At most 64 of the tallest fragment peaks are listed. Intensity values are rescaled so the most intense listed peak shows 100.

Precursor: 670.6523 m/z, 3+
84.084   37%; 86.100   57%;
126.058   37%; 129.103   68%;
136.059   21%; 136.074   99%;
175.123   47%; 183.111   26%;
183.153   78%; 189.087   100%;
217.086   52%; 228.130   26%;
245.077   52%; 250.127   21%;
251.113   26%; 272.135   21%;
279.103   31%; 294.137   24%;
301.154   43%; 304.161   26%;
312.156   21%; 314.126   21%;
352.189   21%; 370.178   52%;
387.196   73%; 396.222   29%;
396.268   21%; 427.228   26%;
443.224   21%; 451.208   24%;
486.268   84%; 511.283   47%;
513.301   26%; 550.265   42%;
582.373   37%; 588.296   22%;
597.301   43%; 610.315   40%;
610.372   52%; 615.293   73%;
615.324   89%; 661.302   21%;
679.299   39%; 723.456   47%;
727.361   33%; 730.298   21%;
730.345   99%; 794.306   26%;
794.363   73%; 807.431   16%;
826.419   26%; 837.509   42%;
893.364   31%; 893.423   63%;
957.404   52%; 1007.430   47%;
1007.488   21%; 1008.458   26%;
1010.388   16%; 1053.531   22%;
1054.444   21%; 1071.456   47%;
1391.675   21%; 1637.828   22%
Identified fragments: y2 at 304.161 | y4 at 550.265 | y5 at 679.299 | y7 at 957.404 | y8 at 1071.456 | b2 at 217.086 | b7 at 727.361 | b8 at 826.419 | y3-CH4SO at 387.196 | y4-CH4SO at 486.268 | y5-H2O at 661.302 | a2 at 189.087 | imm. Y at 136.074
Assignment: SEPIKGDVLNYDEVM[+15.9949]ER
Match probability: 99%
Mods: oxidation on M15 | Explained intensity: 27% | Bond coverage: 8 of 16 | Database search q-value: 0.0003 | Taxon: Escherichia coli | Observed mass: 2008.935 Da

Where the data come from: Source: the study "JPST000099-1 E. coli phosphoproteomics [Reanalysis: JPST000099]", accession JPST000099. The sample was sourced from Escherichia coli. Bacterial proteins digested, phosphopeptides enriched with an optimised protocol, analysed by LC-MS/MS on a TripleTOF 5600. Sample details: extract: phosphopeptide enrichment. For digestion, trypsin was used. Acquisition instrument: TripleTOF 5600.